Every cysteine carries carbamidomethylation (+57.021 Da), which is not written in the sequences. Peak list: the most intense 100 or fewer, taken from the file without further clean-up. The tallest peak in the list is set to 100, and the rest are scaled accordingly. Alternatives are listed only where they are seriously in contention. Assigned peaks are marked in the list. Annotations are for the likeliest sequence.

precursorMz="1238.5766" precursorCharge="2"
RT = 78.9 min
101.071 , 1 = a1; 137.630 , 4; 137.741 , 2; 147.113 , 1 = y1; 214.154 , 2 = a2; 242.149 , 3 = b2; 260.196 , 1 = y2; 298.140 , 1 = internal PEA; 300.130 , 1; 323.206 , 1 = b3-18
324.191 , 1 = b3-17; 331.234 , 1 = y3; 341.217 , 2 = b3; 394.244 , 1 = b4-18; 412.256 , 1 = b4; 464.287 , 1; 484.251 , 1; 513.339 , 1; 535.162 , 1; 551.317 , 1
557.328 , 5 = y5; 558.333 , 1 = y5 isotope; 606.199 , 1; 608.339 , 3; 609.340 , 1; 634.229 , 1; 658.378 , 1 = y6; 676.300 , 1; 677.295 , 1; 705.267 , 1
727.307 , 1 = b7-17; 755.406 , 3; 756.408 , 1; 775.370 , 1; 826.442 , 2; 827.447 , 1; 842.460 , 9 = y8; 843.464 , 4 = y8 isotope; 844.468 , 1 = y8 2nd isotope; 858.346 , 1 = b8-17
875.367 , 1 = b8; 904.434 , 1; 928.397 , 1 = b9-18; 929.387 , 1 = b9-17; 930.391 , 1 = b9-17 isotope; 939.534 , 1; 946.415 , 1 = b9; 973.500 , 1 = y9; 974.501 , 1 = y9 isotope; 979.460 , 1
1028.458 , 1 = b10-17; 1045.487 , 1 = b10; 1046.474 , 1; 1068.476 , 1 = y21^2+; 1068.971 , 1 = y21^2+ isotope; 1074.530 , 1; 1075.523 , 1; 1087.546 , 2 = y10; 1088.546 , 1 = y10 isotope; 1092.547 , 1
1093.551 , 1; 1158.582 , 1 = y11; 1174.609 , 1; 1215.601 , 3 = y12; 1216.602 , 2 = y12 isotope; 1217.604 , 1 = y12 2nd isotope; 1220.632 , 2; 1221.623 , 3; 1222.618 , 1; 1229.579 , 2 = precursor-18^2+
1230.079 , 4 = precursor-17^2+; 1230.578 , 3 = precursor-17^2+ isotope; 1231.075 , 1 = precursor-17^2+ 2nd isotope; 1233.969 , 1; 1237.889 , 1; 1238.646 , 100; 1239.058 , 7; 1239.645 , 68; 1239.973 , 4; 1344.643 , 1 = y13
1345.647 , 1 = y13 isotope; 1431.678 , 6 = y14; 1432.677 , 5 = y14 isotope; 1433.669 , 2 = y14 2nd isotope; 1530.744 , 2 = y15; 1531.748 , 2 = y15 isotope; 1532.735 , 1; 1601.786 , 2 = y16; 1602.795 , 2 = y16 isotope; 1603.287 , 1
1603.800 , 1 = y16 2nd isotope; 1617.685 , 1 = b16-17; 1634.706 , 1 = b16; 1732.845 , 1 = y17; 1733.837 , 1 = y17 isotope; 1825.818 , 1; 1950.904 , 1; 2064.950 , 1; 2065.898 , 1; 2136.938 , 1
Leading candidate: QLVAN[+0.9840]GCMAVSEGANMPSTPEAIK
How sure: 98%
Explained intensity: 29%; Backbone bonds with an ion: 18 of 23; Precursor neutral mass: 2475.139 Da; Order taken from the database: Q1-L2, N5-C7, P17-S18, P20-E21

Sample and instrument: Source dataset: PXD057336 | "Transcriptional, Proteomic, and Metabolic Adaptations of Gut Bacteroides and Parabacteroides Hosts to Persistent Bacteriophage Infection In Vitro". For digestion, trypsin was used. How were the spectra acquired? On Orbitrap Exploris 480, using HCD.